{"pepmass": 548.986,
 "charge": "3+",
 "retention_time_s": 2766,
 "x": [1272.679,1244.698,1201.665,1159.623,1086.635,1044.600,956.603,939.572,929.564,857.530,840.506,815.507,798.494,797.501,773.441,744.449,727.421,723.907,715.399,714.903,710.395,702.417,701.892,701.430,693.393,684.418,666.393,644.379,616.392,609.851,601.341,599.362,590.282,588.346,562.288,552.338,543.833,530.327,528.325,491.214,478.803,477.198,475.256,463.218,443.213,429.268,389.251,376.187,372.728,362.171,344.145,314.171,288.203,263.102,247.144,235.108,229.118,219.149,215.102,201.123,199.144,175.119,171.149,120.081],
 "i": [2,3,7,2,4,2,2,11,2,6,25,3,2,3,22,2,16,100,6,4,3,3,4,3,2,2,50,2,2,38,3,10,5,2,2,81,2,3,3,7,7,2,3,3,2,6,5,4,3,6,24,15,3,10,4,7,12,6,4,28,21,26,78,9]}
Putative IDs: {"VVDIDFVLQARTIR": "99%"}
Mods: none; Elemental formula: C74H125N21O21; Cleavages seen: 12 of 13
Peak assignments: 175.119 y1; 288.203 y2; 389.251 y3; 616.392 y5; 744.449 y6; 372.728 y6 2+; 857.530 y7; 429.268 y7 2+; 956.603 y8; 478.803 y8 2+; 552.338 y9 2+; 609.851 y10 2+; 666.393 y11 2+; 723.907 y12 2+; 773.441 y13 2+; 199.144 b2; 314.171 b3; 528.325 y4-NH3; 599.362 y5-NH3; 727.421 y6-NH3; 840.506 y7-NH3; 939.572 y8-NH3; 1086.635 y9-NH3; 1201.665 y10-NH3; 601.341 y10-NH3 2+; 714.903 y12-H2O 2+; 715.399 y12-NH3 2+; 171.149 a2; 201.123 internal-DI-CO; 215.102 internal-VD; 219.149 internal-FV-CO; 229.118 internal-DI; 235.108 internal-DF-CO; 247.144 internal-FV; 263.102 internal-DF; 344.145 internal-DID; 362.171 internal-DFV; 376.187 internal-IDF; 443.213 internal-VDID; 475.256 internal-IDFV; 491.214 internal-DIDF; 120.081 immonium F

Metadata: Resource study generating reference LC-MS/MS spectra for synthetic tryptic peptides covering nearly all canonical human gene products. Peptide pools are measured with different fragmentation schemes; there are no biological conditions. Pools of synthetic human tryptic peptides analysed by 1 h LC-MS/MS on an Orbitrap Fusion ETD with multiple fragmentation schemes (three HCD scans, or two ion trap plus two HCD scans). Experimental condition: run type: standard. Fragmentation technique: HCD. Material: synthetic peptides.